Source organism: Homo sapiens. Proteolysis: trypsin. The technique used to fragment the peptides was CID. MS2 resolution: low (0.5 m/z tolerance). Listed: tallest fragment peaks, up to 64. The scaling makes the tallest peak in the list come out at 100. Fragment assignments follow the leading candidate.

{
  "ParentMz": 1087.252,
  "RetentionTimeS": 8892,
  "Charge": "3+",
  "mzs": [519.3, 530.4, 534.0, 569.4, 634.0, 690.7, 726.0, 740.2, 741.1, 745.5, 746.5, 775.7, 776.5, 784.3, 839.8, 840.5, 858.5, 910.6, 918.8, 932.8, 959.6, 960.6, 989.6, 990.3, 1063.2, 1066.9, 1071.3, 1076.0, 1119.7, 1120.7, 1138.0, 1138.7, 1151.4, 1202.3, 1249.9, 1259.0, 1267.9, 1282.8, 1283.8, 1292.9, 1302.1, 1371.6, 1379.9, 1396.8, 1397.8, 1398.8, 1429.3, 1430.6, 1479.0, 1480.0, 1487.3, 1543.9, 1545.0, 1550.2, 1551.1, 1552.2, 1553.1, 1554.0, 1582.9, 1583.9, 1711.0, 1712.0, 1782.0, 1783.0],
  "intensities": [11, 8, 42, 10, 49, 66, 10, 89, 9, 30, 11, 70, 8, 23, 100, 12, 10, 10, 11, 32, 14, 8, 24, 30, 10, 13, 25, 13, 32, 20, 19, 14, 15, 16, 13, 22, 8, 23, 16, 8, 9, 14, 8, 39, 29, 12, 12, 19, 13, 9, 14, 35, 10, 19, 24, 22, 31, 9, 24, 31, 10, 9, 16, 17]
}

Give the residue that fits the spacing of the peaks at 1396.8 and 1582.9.
That is a gap of 186.1, so it matches tryptophan (W) (residue mass 186.1).

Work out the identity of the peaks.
{"y4+": 530.4, "y6+ +SQ": 745.5, "y7+ +L": 858.5, "y8+ +T": 959.6, "y9+ +C(+57.02)": 1119.7, "y10+ +Y": 1282.8, "y11+ +N": 1396.8, "y12+ +W": 1582.9, "y13+ +Q": 1711.0, "y14+ +A": 1782.0, "y20++": 1371.6, "b2+ +(+304.21)-VD": 519.3, "b4++ +K(+304.21)D": 534.0, "b5++ +A": 569.4, "b6++ +E": 634.0, "b7+ +L": 1379.9, "b7++": 690.7, "b8+ +V": 1479.0, "b8++": 740.2, "b9++ +A": 775.7, "b10++ +Q": 839.8, "b11++ +W": 932.8, "b12++ +N": 989.6, "b13++ +Y": 1071.3, "b14++ +C(+57.02)": 1151.4, "b17++ +TLS": 1302.1, "b19++ +QE": 1430.6, "b20++ +I": 1487.3, "y7-H2O+": 840.5, "b17-H2O++": 1292.9, "y6+ iso1": 746.5, "y8+ iso1": 960.6, "y9+ iso1": 1120.7, "y10+ iso1": 1283.8, "y11+ iso1": 1397.8, "b8+ iso1": 1480.0, "y13+ iso1": 1712.0, "y14+ iso1": 1783.0}

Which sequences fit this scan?
(+304.21)-VDK(+304.21)DAELVAQWNYC(+57.02)TLSQEILR
Confidence in the match: 99%

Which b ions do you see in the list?
b2, b4, b5, b6, b7, b8, b9, b10, b11, b12, b13, b14, b17, b19 and b20.

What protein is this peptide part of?
Replication termination factor 2 (RTF2, Q9BY42), residues 24 to 45.